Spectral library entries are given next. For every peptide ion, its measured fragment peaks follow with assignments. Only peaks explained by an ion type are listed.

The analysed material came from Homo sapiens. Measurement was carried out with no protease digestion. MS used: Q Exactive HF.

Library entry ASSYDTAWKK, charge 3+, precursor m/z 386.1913
84.082	68	Imm-K-NH3
129.103	91	y(1)-H2O
130.087	7	y(1)-NH3
136.076	100	Imm-Y
147.113	22	y(1)
159.077	21	b(2)
159.092	12	Imm-W
275.208	12	y(2)
532.324	11	y(4)
633.376	30	y(5)
748.401	57	y(6)
911.464	25	y(7)
998.493	8	y(8)
Match confidence: high, 99%